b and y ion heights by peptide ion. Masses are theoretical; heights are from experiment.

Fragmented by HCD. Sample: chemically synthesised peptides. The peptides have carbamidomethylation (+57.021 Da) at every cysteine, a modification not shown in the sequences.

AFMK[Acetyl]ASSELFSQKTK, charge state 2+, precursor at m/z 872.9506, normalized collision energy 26
219.113 23 b2
350.153 10 b3
376.255 10 y3
520.259 34 b4
698.378 48 y12(2+)
738.414 26 y6
763.898 85 y13(2+)
837.432 11 y14(2+)
851.499 23 y7
980.541 12 y8
1067.573 24 y9
1154.605 95 y10
1225.642 100 y11
1395.748 29 y12

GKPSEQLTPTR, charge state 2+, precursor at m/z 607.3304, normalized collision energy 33
175.119 4 y1
186.124 20 b2
373.219 15 y3
474.267 15 y4
499.251 1 b5
514.772 100 y9(2+)
578.820 2 y10(2+)
587.351 12 y5
715.410 13 y6
740.394 1 b7
841.441 2 b8
844.452 12 y7
931.484 19 y8
1028.537 56 y9

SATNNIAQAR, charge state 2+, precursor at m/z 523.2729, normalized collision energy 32
159.076 20 b2
175.119 9 y1
246.156 13 y2
260.124 7 b3
374.167 2 b4
374.215 19 y3
393.714 4 y7(2+)
444.238 4 y8(2+)
445.252 100 y4
488.210 5 b5
558.336 35 y5
601.294 3 b6
672.379 42 y6
786.422 34 y7
887.469 20 y8

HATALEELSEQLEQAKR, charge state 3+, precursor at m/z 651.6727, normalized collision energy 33
175.119 38 y1
209.103 62 b2
303.214 13 y2
310.151 11 b3
312.161 15 b6(2+)
316.180 3 y5(2+)
372.722 8 y6(2+)
374.251 21 y3
376.682 14 b7(2+)
381.188 25 b4
433.224 6 b8(2+)
436.751 5 y7(2+)
476.740 11 b9(2+)
494.272 46 b5
501.272 8 y8(2+)
502.310 38 y4
544.788 16 y9(2+)
601.330 12 y10(2+)
623.315 55 b6
631.352 75 y5
665.852 4 y11(2+)
744.436 71 y6
752.357 100 b7
786.915 4 y13(2+)
822.434 7 y14(2+)
865.441 28 b8
872.495 53 y7
872.957 12 y15(2+)
908.476 13 y16(2+)
952.473 10 b9
1001.537 35 y8
1081.516 7 b10
1088.569 62 y9
1201.654 13 y10
1209.575 7 b11
1330.696 8 y11
1459.739 7 y12

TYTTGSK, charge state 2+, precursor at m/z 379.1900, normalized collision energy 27
147.113 6 y1
234.145 6 y2
265.118 13 b2
291.166 17 y3
328.666 1 y6(2+)
366.166 1 b3
392.214 16 y4
493.262 100 y5
656.325 18 y6

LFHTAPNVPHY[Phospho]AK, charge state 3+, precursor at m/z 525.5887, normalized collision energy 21
261.160 15 b2
348.149 100 y5(2+)
391.203 20 b7(2+)
397.683 8 y6(2+)
398.219 28 b3
440.737 23 b8(2+)
461.180 5 y3
499.266 10 b4
503.231 50 y8(2+)
538.750 33 y9(2+)
570.303 12 b5
589.274 63 y10(2+)
598.238 10 y4
657.803 73 y11(2+)
695.291 95 y5
714.827 5 b12(2+)
781.399 47 b7
880.468 35 b8